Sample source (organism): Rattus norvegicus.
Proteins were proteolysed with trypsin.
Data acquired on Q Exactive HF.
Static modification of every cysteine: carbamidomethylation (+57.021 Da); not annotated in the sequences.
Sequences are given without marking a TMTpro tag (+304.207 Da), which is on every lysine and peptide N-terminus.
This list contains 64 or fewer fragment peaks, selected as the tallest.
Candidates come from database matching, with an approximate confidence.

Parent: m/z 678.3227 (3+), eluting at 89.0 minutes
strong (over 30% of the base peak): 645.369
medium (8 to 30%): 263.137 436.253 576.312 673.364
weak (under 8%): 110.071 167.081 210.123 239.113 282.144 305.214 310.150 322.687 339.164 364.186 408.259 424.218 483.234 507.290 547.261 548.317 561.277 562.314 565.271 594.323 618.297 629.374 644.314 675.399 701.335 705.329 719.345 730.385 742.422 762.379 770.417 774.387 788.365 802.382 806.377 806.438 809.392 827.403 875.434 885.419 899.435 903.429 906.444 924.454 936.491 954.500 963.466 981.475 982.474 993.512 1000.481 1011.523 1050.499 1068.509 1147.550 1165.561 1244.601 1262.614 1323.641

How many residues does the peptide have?
Number of residues: 17.

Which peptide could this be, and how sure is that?
#1 MAS(ph)PPPSGPPSAAHTPF (confidence 98%)

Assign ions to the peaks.
263.137 → y2
364.186 → y3
827.403 → y8
924.454 → y9
981.475 → y10
1068.509 → y11
1165.561 → y12
1262.614 → y13
436.253 → b1
507.290 → b2
483.234 → y4-H2O
809.392 → y8-H2O
906.444 → y9-H2O
963.466 → y10-H2O
1050.499 → y11-H2O
1147.550 → y12-H2O
1244.601 → y13-H2O
576.312 → b3-H3PO4
673.364 → b4-H3PO4
770.417 → b5-H3PO4
954.500 → b7-H3PO4
1011.523 → b8-H3PO4
408.259 → a1
239.113 → int. HT
282.144 → int. PPS
310.150 → int. AHT
339.164 → int. PPSG
424.218 → int. PPSAA
561.277 → int. PPSAAH
565.271 → int. PSAAHT
110.071 → H immonium
305.214 → whole tag

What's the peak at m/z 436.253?
It is b1 at m/z 436.253: the first residue (M), charge 1+.